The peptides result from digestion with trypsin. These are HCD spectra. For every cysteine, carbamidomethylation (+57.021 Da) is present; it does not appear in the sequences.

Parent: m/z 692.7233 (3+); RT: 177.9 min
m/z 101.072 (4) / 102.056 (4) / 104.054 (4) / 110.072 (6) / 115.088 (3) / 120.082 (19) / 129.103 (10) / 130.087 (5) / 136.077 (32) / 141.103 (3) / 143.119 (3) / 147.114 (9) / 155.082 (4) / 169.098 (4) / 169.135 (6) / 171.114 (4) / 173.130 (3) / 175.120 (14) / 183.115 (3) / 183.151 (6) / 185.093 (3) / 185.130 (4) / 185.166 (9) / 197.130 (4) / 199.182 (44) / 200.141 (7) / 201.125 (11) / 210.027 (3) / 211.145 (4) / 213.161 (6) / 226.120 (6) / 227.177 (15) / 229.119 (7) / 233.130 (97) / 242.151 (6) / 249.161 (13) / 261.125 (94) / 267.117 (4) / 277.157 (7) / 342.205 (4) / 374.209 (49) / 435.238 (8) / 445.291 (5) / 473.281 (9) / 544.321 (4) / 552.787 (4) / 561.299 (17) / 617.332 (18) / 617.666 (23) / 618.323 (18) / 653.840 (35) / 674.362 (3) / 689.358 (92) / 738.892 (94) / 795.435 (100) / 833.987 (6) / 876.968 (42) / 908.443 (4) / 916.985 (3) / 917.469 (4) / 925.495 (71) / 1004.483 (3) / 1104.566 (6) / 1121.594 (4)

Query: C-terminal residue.
R, that is, arginine.

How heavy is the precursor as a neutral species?
Taking the proton mass 1.00728 off the m/z and then multiplying by 3 gives 2075.148 Da.

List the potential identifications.
LLPYLVAANPVNYGRPYR
Probability: 99%

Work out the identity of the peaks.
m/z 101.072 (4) [?] / 102.056 (4) [?] / 104.054 (4) [?] / 110.072 (6) [?] / 115.088 (3) [?] / 120.082 (19) [?] / 129.103 (10) [?] / 130.087 (5) [?] / 136.077 (32) [Y immonium] / 141.103 (3) [?] / 143.119 (3) [int VA-CO] / 147.114 (9) [?] / 155.082 (4) [?] / 169.098 (4) [?] / 169.135 (6) [int PV-CO] / 171.114 (4) [int VA] / 173.130 (3) [?] / 175.120 (14) [y1] / 183.115 (3) [?] / 183.151 (6) [int LP-CO] / 185.093 (3) [?] / 185.130 (4) [?] / 185.166 (9) [int LV-CO] / 197.130 (4) [int PV] / 199.182 (44) [a2] / 200.141 (7) [?] / 201.125 (11) [?] / 210.027 (3) [?] / 211.145 (4) [int LP] / 213.161 (6) [int LV] / 226.120 (6) [?] / 227.177 (15) [b2] / 229.119 (7) [?] / 233.130 (97) [int PY-CO] / 242.151 (6) [int VAA] / 249.161 (13) [int YL-CO] / 261.125 (94) [int PY] / 267.117 (4) [?] / 277.157 (7) [int YL] / 342.205 (4) [?] / 374.209 (49) [int LPY] / 435.238 (8) [y3] / 445.291 (5) [?] / 473.281 (9) [int PYLV] / 544.321 (4) [?] / 552.787 (4) [y9-NH3²⁺] / 561.299 (17) [y9²⁺] / 617.332 (18) [y16³⁺] / 617.666 (23) [y16³⁺ 13C] / 618.323 (18) [y10²⁺] / 653.840 (35) [y11²⁺] / 674.362 (3) [?] / 689.358 (92) [y12²⁺] / 738.892 (94) [y13²⁺] / 795.435 (100) [y14²⁺] / 833.987 (6) [?] / 876.968 (42) [y15²⁺] / 908.443 (4) [y7-NH3] / 916.985 (3) [y16-NH3²⁺] / 917.469 (4) [?] / 925.495 (71) [y16²⁺] / 1004.483 (3) [?] / 1104.566 (6) [y9-NH3] / 1121.594 (4) [y9]